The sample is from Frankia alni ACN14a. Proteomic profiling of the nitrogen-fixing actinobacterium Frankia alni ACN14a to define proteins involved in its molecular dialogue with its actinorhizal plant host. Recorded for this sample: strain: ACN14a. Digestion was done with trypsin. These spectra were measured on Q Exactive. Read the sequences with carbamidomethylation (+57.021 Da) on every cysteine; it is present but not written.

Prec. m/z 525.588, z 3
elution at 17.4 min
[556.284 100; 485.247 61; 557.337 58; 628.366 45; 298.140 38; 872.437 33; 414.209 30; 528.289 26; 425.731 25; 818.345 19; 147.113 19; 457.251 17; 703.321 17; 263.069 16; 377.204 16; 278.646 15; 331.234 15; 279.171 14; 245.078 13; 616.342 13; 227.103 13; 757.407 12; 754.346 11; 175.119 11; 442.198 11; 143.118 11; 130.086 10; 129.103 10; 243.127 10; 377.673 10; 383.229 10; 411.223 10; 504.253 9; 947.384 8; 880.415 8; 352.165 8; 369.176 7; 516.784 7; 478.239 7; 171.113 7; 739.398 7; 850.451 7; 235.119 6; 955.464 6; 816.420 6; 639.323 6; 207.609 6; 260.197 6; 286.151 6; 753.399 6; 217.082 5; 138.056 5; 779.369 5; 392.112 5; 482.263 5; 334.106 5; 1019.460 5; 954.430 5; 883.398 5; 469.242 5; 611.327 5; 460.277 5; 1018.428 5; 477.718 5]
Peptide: REQAAM[Oxidation]DEAPEAIK
Probability: 0.99
Modified residues: oxidation on M6
Organism: Frankia alni
Residues the ladder does not order: R1-E2
Interpreted peaks:
147.113 y1
260.197 y2
331.234 y3
460.277 y4
279.171 y5++
628.366 y6
757.407 y7
872.437 y8
286.151 b2
414.209 b3
207.609 b3++
485.247 b4
243.127 b4++
556.284 b5
278.646 b5++
703.321 b6
352.165 b6++
818.345 b7
947.384 b8
1018.428 b9
129.103 y1-H2O
130.086 y1-NH3
739.398 y7-H2O
639.323 b6-CH4SO
754.346 b7-CH4SO
883.398 b8-CH4SO
954.430 b9-CH4SO
457.251 a4
528.289 a5
504.253 precursor-CH4SO+++
217.082 int DE-CO
227.103 int PE
245.078 int DE
263.069 int M[Oxidation]D
298.140 int EAP
334.106 int AM[Oxidation]D
369.176 int APEA
392.112 int M[Oxidation]DE
411.223 int PEAI